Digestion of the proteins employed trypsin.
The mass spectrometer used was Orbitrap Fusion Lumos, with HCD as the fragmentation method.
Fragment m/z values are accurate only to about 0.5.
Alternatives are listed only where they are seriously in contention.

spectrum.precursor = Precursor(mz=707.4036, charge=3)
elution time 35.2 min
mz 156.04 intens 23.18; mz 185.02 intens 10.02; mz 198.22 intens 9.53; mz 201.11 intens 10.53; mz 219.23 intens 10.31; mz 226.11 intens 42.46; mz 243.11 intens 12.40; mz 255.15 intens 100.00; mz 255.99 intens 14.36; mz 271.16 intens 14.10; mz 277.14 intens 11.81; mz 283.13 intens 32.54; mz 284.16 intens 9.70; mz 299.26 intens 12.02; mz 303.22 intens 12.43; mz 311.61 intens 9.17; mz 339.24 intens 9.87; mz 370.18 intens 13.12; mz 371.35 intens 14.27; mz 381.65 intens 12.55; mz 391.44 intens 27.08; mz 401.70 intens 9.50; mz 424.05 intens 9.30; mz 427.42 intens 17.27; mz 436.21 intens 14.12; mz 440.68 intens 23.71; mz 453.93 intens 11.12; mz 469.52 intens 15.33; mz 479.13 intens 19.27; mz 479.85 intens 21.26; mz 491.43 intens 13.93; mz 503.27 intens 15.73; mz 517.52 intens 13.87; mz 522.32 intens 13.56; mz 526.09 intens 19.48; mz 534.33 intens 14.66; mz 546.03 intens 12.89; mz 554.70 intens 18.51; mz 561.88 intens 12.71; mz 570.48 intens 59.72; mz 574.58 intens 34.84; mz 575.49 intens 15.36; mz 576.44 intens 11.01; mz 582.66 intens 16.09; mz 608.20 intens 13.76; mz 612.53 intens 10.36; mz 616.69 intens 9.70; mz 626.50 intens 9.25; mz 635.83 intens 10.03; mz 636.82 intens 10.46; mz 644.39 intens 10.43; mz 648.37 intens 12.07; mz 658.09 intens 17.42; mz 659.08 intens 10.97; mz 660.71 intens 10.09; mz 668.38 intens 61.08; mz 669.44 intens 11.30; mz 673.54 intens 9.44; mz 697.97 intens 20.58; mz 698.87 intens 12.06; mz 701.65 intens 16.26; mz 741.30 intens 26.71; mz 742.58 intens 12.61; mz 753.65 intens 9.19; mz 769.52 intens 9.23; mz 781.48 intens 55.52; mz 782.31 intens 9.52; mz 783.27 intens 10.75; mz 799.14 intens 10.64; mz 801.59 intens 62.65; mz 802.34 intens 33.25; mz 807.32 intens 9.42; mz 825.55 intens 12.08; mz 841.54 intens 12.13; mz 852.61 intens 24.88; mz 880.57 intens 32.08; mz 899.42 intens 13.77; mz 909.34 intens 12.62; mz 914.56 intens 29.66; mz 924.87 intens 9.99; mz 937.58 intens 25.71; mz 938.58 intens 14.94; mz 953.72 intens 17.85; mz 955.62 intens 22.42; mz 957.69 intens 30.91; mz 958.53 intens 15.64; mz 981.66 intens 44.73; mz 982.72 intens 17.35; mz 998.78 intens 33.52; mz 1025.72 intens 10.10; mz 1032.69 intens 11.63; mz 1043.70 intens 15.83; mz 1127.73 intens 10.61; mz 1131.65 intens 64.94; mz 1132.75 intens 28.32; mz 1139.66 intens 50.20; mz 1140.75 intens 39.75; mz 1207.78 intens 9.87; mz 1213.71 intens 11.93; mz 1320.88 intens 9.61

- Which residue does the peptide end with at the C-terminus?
  K = lysine.

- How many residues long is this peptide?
  Number of residues: 19.

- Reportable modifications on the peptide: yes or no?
  No, none.

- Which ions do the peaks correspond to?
  y7 at 801.59; y8 +L at 914.56; y10 +PQ at 1139.66; y10 2+ at 570.48; b6 at 668.38; b7 +I at 781.48; b7 2+ at 391.44; b8 +V at 880.57; b9 +T at 981.66; b9 2+ at 491.43; b12 2+ +PQL at 660.71; a8 at 852.61; precursor-H2O 3+ at 701.65; b6 isotope at 669.44; b7 isotope at 782.31; y10 isotope at 1140.75

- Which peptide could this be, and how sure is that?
  1. RVPSVEIVTPQLPTVEVEK, very high

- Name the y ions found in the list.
  y7, y8 and y10.